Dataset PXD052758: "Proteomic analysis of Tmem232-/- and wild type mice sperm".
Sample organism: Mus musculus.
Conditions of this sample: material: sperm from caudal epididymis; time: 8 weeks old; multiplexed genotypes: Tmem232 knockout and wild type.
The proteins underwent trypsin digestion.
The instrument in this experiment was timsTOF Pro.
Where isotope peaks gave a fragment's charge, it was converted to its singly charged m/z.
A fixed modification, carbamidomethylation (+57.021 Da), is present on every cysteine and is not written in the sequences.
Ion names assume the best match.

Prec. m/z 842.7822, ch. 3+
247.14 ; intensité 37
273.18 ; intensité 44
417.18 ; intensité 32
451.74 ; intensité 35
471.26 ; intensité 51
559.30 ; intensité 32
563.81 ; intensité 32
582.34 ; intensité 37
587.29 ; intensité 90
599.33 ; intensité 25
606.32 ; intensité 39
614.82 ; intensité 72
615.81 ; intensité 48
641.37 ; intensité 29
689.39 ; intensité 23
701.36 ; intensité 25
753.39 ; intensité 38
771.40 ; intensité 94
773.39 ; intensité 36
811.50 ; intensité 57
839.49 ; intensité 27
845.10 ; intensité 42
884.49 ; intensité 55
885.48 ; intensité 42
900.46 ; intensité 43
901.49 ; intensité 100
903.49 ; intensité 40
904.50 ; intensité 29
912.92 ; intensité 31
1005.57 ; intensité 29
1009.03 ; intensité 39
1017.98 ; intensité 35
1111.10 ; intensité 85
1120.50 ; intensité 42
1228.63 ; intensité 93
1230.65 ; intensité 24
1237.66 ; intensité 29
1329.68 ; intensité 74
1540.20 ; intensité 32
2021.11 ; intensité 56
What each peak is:
901.49  y8
1228.63  y11 +PET
614.82  y11++
1329.68  y12 +T
417.18  b4
587.29  b6 +AV
771.40  b8 +IA
884.49  b9 +L
606.32  y11-NH3++
2021.11  y19-H2O
1111.10  y21-H2O++
753.39  b8-H2O
Possible sequences: {"MGVEAVIALLEATPETPACVVSLR": "90%"}
Theoretical neutral mass: 2525.3233 Da | Precursor error: +0.6 ppm | Bond coverage: 7 of 23 | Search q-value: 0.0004 | From protein: ATP-dependent 6-phosphofructokinase, platelet type (Pfkp, Q9WUA3) | Residues: 324-347 | Taxon: Mus musculus | Residues the ladder does not order: M1-E4, A5-V6, I7-A8, L10-A12, P14-T16, P17-R24